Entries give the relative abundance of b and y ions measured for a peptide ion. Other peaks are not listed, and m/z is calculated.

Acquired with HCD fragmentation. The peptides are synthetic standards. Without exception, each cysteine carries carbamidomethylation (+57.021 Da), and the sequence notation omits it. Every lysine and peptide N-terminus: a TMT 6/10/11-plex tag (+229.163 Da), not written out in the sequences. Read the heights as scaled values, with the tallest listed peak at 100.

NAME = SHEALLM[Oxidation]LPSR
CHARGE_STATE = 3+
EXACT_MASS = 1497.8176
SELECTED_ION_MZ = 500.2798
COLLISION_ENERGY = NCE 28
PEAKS
175.119   3 [y1];
180.106   3 [y3++];
227.634   6 [b2++];
292.156   39 [b3++];
310.165   3 [y5++];
327.674   100 [b4++];
359.204   33 [y3];
366.707   10 [y6++];
384.216   55 [b5++];
423.249   3 [y7++];
440.758   20 [b6++];
454.261   16 [b2];
472.288   26 [y4];
514.276   26 [b7++];
570.818   2 [b8++];
583.304   7 [b3];
619.323   38 [y5];
654.341   22 [b4];
732.407   25 [y6];
767.425   15 [b5];
845.491   12 [y7];
880.509   5 [b6];
916.528   5 [y8]
//

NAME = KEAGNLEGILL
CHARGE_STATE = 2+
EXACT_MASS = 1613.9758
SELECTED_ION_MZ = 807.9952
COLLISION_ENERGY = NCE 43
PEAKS
132.102   2 [y1];
245.186   9 [y2];
479.790   100 [b5++];
536.332   34 [b6++];
587.428   8 [b1];
600.853   48 [b7++];
629.364   64 [b8++];
685.906   2 [b9++];
716.471   7 [b2];
787.508   4 [b3];
844.529   3 [b4];
958.572   15 [b5];
1071.656   4 [b6];
1200.699   5 [b7];
1257.720   8 [b8]
//

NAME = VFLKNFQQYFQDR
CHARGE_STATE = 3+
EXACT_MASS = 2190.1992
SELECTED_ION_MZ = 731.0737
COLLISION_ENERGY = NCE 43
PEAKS
175.119   100 [y1];
283.140   7 [y4++];
290.146   9 [y2];
329.239   62 [b1];
418.204   8 [y3];
473.828   23 [b4++];
476.307   39 [b2];
530.850   30 [b5++];
565.273   10 [y4];
589.391   15 [b3];
604.384   16 [b6++];
668.413   22 [b7++];
728.336   10 [y5];
732.442   22 [b8++];
801.915   3 [y10++];
813.974   4 [b9++];
856.395   7 [y6];
858.457   3 [y11++];
887.508   1 [b10++];
931.991   6 [y12++];
946.649   1 [b4];
984.453   6 [y7];
1009.051   3 [b12++];
1060.692   1 [b5];
1131.522   5 [y8];
1245.565   7 [y9]
//

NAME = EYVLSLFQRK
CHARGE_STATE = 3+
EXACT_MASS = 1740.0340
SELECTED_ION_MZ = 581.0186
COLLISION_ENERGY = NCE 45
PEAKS
266.692   3 [y2++];
330.721   3 [y3++];
359.213   73 [b1];
376.276   61 [y1];
404.256   3 [y4++];
460.798   2 [y5++];
504.314   4 [y6++];
522.276   99 [b2];
532.377   3 [y2];
560.856   5 [y7++];
610.390   5 [y8++];
621.345   100 [b3];
660.435   2 [y3];
683.390   3 [b9++];
691.922   8 [y9++];
734.429   50 [b4];
807.504   6 [y4];
821.461   42 [b5];
920.588   4 [y5];
934.545   6 [b6];
1007.620   15 [y6];
1081.613   2 [b7];
1120.704   13 [y7];
1209.672   4 [b8];
1219.772   5 [y8];
1382.836   2 [y9]
//

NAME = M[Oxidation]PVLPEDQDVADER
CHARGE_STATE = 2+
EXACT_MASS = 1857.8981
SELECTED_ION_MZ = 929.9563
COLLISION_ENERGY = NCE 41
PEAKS
175.119   36 [y1];
304.162   100 [y2];
377.206   14 [b1];
419.188   4 [y3];
474.258   1 [b2];
490.226   4 [y4];
573.327   5 [b3];
587.255   1 [y10++];
589.294   34 [y5];
686.411   4 [b4];
704.321   3 [y6];
832.380   19 [y7];
947.406   6 [y8];
1076.449   2 [y9];
1173.502   12 [y10];
1286.586   2 [y11];
1482.707   6 [y13]
//